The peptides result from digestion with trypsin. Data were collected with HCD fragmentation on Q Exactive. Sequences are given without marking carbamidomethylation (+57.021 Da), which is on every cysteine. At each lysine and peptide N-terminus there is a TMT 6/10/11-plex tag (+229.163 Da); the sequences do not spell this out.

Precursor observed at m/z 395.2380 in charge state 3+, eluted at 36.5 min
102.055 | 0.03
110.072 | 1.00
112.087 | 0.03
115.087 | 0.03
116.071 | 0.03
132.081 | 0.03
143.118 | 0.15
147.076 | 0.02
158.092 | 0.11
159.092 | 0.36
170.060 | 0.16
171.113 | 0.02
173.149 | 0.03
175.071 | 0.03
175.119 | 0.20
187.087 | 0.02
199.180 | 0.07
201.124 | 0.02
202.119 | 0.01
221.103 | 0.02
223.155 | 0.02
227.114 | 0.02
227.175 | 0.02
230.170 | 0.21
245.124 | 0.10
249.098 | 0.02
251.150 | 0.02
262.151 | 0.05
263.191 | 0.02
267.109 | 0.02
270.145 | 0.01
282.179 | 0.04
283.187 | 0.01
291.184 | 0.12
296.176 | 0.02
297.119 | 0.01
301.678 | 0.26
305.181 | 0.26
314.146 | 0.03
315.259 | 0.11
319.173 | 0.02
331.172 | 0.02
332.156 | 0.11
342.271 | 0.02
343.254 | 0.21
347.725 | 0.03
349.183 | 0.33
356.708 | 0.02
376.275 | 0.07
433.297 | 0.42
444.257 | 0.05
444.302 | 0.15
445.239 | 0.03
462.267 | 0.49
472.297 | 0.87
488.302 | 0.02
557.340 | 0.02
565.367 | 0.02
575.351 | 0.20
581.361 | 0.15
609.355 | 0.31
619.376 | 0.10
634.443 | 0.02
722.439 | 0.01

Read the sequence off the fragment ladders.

Precursor record: m/z 395.2380 | charge 3+ | neutral mass 1182.692 Da.

For the y series, read from the C-terminus and start from water plus a proton (19.018):
y1 175.119: +156.101 = R
y2 262.151: +87.032 = S
y3 349.183: +87.032 = S
y4 462.267: +113.084 = L/I
y5 575.351: +113.084 = L/I
Whole peptide (MH+) minus the last y ion: 608.35 = a stretch that the mass alone does not identify

b ions in order from the N-terminus, measured from a proton (1.007):
b1 343.254: +342.247 = L/I with the terminal +229.16
b2 472.297: +129.043 = E
b3 609.355: +137.058 = H
b4 722.439: +113.084 = L/I

Matched peptide: IEHLISSR. Calculated mass: 1182.692 Da. The steps do not tell L from I, so the letters chosen there are not shown by the ladders.

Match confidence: very strong
Labelled peaks:
m/z 102.055: imm E
m/z 110.072: imm H
m/z 112.087: imm R-NH3
m/z 147.076: internal SS-CO
m/z 158.092: y(1)-NH3
m/z 175.071: internal SS
m/z 175.119: y(1)
m/z 199.180: internal LI-CO
m/z 201.124: internal IS
m/z 223.155: internal HL-CO
m/z 227.175: internal LI
m/z 230.170: whole tag
m/z 245.124: y(2)-NH3
m/z 249.098: internal EH-H2O
m/z 251.150: internal HL
m/z 262.151: y(2)
m/z 267.109: internal EH
m/z 296.176: b(3)-H2O(2+)
m/z 305.181: b(3)(2+)
m/z 315.259: a(1)
m/z 331.172: y(3)-H2O
m/z 332.156: y(3)-NH3
m/z 343.254: b(1)
m/z 349.183: y(3)
m/z 356.708: y(6)(2+)
m/z 444.257: y(4)-H2O
m/z 444.302: a(2)
m/z 445.239: y(4)-NH3
m/z 462.267: y(4)
m/z 472.297: b(2)
m/z 557.340: y(5)-H2O
m/z 575.351: y(5)
m/z 581.361: a(3)
m/z 609.355: b(3)
m/z 722.439: b(4)